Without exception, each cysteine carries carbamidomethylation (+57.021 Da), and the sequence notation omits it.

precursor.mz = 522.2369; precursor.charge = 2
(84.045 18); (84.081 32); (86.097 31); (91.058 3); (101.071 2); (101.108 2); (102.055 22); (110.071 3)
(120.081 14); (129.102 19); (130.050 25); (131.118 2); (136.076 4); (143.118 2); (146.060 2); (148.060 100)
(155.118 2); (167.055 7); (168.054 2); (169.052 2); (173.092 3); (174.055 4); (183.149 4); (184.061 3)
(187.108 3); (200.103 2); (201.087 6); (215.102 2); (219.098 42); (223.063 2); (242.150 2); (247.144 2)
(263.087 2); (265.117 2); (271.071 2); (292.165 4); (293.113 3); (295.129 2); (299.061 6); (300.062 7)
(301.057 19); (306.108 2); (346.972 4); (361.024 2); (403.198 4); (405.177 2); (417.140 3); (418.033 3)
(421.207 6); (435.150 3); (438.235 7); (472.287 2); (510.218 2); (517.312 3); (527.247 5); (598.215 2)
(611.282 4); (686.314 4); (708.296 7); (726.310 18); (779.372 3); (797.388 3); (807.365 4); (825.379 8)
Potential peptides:
1) KYEW[+3.9949]DVAE | 90%
Mods: oxidation to kynurenine on W4; Elemental formula: C47H66N10O17; Precursor error: -1.4 ppm; Order not shown by the fragments: K1-Y2
Fragment annotation:
84.05 immonium E-H2O
84.08 immonium K-NH3
101.11 a1+
102.06 immonium E
130.05 y1-H2O+
136.08 immonium Y
148.06 y1+
187.11 internal-DV-CO
201.09 y2-H2O+
215.10 internal-DV
219.10 y2+
265.12 internal-YE-CO
292.17 b2+
293.11 internal-YE
306.11 internal-W[+3.9949]D
403.20 b3-H2O+
405.18 internal-W[+3.9949]DV
417.14 internal-EW[+3.9949]D-H2O
421.21 b3+
435.15 internal-EW[+3.9949]D
598.22 internal-YEW[+3.9949]D
611.28 b4+
708.30 b5-H2O+
726.31 b5+
807.37 b6-H2O+
825.38 b6+

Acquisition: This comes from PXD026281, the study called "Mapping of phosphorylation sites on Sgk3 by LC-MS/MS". Organism(s): Homo sapiens. Conditions of this sample: strain: HEK 293T cells (expression host); material: purified recombinant Sgk3 protein; extract: GluC digest. Protein cleavage by Glu-C. Instrument of acquisition: Q Exactive. Peaks come from MaxQuant's processed lists, in which most multiply charged fragments are given as 1+.